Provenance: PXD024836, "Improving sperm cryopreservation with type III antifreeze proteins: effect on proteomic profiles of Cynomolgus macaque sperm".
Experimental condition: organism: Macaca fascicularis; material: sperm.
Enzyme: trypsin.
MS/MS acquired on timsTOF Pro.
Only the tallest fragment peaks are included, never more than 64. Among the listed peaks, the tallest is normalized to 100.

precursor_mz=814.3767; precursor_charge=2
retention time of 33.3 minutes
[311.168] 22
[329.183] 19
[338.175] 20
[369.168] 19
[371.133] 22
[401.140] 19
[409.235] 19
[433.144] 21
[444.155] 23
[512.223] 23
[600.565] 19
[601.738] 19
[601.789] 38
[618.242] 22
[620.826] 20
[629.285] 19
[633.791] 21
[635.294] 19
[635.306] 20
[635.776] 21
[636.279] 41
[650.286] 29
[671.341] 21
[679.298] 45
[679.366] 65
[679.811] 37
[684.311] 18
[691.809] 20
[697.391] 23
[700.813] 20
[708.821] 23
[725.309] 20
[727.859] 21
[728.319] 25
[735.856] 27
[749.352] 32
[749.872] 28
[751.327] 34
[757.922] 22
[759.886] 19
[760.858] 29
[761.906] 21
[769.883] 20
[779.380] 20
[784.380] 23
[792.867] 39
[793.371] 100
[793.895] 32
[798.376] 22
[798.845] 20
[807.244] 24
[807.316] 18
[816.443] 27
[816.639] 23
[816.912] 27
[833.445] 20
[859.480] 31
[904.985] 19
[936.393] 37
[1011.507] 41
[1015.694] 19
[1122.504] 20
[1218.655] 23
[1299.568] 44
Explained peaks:
338.175: y2 +YR
679.366: y5 +DLI
1299.568: y9
650.286: y9(2+)
700.813: y10(2+) +T
329.183: b3 +NLT
618.242: b5 +C(+57.02)E
833.445: y6-NH3
1122.504: y8-NH3
691.809: y10-H2O(2+)
311.168: b3-H2O
Likeliest peptide: NLTC(+57.02)EC(+57.02)K(+43.01)DLIYR (0.35)
Observed mass: 1626.739 Da